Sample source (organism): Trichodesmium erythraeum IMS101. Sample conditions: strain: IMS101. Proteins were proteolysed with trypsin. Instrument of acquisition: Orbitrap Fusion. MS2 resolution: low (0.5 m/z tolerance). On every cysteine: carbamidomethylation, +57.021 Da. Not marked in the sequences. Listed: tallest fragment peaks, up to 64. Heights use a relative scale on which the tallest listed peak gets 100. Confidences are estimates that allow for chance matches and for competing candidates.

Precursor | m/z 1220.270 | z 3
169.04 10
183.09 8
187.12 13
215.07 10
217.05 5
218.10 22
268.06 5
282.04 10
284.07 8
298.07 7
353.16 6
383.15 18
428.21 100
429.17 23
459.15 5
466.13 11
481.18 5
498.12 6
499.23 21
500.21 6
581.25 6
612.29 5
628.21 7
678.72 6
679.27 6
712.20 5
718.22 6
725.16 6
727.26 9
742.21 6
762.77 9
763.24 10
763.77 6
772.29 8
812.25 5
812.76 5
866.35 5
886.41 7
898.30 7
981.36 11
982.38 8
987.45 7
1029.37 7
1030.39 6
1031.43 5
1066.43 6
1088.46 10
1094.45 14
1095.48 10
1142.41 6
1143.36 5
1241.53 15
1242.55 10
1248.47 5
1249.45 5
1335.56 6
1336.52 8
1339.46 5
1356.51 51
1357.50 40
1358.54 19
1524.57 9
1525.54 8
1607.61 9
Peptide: TLLMGVNHDLFDPAVDTIVSNASCTTNCLAPIAK (firm, 99%)
Elemental formula: C157H256N42O52S3 | Calculated monoisotopic mass: 3657.7841 Da | Bond coverage: 21 of 33 | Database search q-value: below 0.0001 | Protein: Glyceraldehyde-3-phosphate dehydrogenase (Tery_2881, Q110M1) | Location: 132-165 | Order not shown by the fragments: T1-L2, L3-M4, G5-H8, D16-V19, S20-A22, P31-I32, A33-K34
Ions assigned:
mz,ion
218.10,y(2)
428.21,y(4)
499.23,y(5)
612.29,y(6)
772.29,y(7)
886.41,y(8)
987.45,y(9)
1088.46,y(10)
1248.47,y(11)
1335.56,y(12)
1607.61,y(15)
215.07,b(2)
459.15,b(4)
866.35,b(8)
981.36,b(9)
1094.45,b(10)
1241.53,b(11)
1356.51,b(12)
678.72,b(12)^2
727.26,b(13)^2
763.24,b(14)^2
812.25,b(15)^2
1336.52,b(25)^2
481.18,y(5)-H2O
498.12,b(5)-H2O
712.20,b(7)-NH3
187.12,a(2)
1066.43,a(10)
1524.57,b(14) or b(28)^2
429.17,y(4) M+1
500.21,y(5) M+1
982.38,b(9) M+1
1095.48,b(10) M+1
1242.55,b(11) M+1
1357.50,b(12) M+1